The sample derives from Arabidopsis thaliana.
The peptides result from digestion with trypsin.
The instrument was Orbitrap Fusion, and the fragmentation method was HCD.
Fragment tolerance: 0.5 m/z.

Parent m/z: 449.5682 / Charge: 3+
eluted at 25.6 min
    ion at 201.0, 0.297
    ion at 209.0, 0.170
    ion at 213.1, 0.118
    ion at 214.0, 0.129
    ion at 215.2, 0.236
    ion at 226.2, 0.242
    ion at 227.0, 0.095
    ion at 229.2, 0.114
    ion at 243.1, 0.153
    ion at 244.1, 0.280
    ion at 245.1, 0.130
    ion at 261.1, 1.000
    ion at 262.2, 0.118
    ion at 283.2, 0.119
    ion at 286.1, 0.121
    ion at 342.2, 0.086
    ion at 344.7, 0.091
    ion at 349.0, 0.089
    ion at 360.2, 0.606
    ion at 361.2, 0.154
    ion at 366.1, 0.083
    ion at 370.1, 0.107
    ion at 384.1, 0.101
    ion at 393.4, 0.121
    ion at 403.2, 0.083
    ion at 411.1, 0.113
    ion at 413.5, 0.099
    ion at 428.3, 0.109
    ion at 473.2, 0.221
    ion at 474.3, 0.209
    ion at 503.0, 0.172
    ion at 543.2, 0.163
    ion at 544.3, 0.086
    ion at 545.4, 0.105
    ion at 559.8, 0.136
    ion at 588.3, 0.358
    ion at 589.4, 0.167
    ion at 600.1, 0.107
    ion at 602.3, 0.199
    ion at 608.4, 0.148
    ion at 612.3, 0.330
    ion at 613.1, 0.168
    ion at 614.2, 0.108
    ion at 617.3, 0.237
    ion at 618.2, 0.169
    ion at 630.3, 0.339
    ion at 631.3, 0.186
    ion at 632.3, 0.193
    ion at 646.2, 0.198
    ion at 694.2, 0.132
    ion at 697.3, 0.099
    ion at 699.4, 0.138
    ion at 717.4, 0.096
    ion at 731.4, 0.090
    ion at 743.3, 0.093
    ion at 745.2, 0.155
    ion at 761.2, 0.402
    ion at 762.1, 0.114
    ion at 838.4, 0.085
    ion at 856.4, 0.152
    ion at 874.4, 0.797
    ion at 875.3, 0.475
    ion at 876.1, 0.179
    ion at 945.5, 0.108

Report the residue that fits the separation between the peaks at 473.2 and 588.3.
gap=115.1; residue=aspartate (D); residue mass=115.0

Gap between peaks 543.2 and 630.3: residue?
A residue mass of 87.0, that of serine (S), matches the observed gap of 87.1.

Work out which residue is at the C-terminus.
Lysine, symbol K.

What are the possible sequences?
LERGSSEDLVNK, secure, 99%

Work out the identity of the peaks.
243.1: b2, 244.1: y2-NH3, 261.1: y2, 342.2: y3-H2O, 360.2: y3, 361.2: y3 isotope, 403.2: y7 2+, 473.2: y4, 543.2: b5, 588.3: y5, 589.4: y5 isotope, 612.3: b6-H2O, 613.1: b6-H2O isotope, 617.3: y11 2+, 630.3: b6, 631.3: b6 isotope, 717.4: y6, 856.4: b8-H2O, 874.4: b8, 875.3: b8 isotope